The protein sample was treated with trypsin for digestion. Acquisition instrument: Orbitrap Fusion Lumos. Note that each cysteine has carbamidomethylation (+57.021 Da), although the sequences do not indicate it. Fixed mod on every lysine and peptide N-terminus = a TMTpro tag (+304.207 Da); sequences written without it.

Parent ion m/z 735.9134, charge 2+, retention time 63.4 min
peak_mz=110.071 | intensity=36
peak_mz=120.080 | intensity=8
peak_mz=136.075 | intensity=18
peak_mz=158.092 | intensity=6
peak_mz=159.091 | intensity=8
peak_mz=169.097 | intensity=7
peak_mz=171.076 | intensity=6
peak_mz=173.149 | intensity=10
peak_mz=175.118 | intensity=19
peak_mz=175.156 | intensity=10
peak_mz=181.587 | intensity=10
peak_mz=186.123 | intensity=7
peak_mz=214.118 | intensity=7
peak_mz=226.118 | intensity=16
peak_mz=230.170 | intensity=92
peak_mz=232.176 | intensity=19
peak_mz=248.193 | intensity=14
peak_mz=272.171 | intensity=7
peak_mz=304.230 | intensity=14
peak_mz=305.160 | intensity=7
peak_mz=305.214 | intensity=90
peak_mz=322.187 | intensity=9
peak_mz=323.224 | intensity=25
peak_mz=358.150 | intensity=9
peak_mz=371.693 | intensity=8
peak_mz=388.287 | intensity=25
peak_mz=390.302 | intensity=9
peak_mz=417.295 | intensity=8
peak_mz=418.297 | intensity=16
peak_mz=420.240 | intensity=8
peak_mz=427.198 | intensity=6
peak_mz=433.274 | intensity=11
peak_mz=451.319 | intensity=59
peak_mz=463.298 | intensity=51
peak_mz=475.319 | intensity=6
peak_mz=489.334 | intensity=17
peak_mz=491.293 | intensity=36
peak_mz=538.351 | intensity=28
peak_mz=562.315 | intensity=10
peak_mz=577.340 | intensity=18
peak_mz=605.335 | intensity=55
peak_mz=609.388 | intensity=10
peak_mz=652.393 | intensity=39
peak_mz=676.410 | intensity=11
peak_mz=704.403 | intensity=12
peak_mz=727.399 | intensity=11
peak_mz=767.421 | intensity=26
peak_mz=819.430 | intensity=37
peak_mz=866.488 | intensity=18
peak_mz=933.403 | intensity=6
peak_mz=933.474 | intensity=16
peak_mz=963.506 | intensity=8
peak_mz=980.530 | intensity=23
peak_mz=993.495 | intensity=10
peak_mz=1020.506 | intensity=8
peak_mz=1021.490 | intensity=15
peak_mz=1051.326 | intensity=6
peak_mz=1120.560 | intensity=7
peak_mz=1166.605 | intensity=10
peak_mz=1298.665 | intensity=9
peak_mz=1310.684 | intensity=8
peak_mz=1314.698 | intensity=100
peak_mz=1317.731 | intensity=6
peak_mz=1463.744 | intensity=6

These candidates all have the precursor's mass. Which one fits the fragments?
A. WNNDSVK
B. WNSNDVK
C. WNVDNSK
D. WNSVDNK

Option: C; peptide: WNVDNSK. b and y ions matched to peaks: 6 for A, 6 for B, 12 for C and 6 for D.

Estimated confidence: high, 99%
Peak annotations: 159.091: immonium W | 305.214: tag ion | 451.319: y1 | 463.298: a1 | 491.293: b1 | 538.351: y2 | 577.340: a2 | 605.335: b2 | 652.393: y3 | 676.410: a3 | 704.403: b3 | 727.399: parent-17^2 | 767.421: y4 | 819.430: b4 | 866.488: y5 | 933.474: b5 | 963.506: y6-17 | 980.530: y6 | 1020.506: b6